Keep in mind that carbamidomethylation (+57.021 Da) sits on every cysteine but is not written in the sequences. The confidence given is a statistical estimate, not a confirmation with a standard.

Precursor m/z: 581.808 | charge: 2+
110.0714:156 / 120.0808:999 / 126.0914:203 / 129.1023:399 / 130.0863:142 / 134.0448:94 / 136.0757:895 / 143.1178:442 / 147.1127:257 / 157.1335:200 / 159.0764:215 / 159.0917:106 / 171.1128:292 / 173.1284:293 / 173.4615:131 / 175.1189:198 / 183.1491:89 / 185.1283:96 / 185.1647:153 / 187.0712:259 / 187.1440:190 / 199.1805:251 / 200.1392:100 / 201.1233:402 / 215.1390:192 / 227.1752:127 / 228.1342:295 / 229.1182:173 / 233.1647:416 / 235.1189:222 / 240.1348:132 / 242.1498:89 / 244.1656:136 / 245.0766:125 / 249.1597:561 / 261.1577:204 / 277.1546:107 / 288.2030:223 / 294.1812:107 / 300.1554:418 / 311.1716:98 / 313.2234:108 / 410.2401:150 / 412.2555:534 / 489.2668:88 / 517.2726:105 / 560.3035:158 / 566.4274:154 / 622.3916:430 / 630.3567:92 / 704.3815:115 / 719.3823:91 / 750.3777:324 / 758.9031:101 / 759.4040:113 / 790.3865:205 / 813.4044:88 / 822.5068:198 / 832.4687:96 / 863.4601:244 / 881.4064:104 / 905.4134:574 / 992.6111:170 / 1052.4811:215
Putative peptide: DALLW[+3.9949]AVENK
Reliability: fairly confident
Monoisotopic mass: 1161.6030 Da; Intensity explained: 19%; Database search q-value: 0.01; Order taken from the database: D1-A2, V7-E8
Peak assignments: 300.1554 [b3] | 129.1023 [y1-H2O] | 750.3777 [y6] | 187.0712 [b2] | 147.1127 [y1] | 863.4601 [y7] | 159.0764 [a2] | 261.1577 [y2] | 560.3035 [y5] | 130.0863 [y1-NH3] | 159.0917 [immonium W] | 489.2668 [y4]

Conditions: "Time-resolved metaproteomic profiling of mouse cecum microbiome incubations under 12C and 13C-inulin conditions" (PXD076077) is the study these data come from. Proteins were proteolysed with trypsin. Spectra from Orbitrap Fusion, fragmentation method HCD.